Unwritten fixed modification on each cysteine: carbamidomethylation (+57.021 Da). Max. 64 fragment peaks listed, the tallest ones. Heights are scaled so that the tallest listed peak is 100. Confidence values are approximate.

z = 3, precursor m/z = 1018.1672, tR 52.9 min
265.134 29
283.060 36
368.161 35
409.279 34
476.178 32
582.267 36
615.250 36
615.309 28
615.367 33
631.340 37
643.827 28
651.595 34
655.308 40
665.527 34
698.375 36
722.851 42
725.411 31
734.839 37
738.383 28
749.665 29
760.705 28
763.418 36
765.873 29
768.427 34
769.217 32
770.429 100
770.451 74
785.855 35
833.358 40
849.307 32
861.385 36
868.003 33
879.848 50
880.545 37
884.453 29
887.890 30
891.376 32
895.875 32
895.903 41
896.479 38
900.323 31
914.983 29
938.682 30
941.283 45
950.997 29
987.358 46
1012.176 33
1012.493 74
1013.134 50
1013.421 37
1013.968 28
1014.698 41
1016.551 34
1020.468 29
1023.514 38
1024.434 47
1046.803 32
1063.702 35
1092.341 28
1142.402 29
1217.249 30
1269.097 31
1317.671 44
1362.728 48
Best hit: AW(diox)EGNYLASKPDTPQTSGTFVPVANELK
ID confidence: 0.35
Other possibilities: other [0.65]
Explained peaks:
770.451 y7
1012.493 parent-NH3(3+)
1362.728 y13
1024.434 b9
1317.671 y25(2+)
631.340 y12(2+)
1012.176 parent-H2O(3+)
476.178 b4
887.890 b16-NH3(2+)
950.997 y18(2+)

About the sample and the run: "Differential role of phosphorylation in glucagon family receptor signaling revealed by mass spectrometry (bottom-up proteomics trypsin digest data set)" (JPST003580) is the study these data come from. Organism of origin: Homo sapiens. The sample: strain: FreeStyle 293-F; material: cells; treatment: vehicle (DMSO); time: 10 min. Protein cleavage by trypsin.